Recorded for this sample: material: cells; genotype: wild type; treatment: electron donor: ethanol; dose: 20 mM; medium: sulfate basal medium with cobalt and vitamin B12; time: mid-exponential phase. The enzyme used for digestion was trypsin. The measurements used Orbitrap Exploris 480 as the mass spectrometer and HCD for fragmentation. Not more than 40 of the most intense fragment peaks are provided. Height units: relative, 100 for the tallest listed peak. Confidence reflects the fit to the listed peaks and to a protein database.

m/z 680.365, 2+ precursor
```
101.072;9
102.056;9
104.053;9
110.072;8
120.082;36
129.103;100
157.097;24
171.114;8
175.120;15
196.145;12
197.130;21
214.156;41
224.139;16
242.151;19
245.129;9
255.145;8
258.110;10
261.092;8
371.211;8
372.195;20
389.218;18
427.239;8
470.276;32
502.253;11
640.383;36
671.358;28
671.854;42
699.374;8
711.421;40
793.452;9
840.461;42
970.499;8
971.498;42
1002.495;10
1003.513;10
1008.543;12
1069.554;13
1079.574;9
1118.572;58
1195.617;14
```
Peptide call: QLFMEAGLPTPR, probability 99%
Molecular formula: C61H98N16O17S | Matched intensity: 67% | Bond coverage: 7 of 11 | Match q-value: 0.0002 | From protein: D-alanine--D-alanine ligase (ddl, A0A4P6HLC5) | Observed mass: 1358.715 Da | Order not fixed by the main ion series: Q1-L2, G7-L8, P9-P11
Identified fragments: 101.072 -> a1+, 102.056 -> imm. E, 104.053 -> imm. M, 120.082 -> imm. F, 171.114 -> internal GL, 175.120 -> y1+, 214.156 -> a2+, 224.139 -> b2-H2O+, 242.151 -> b2+, 255.145 -> y2-NH3+, 258.110 -> internal EAG, 261.092 -> internal ME, 371.211 -> b3-H2O+, 372.195 -> b3-NH3+, 389.218 -> b3+, 470.276 -> y4+, 502.253 -> b4-H2O+, 640.383 -> y6+, 671.358 -> parent-H2O++, 671.854 -> parent-NH3++, 711.421 -> y7+, 840.461 -> y8+, 971.498 -> y9+, 1118.572 -> y10+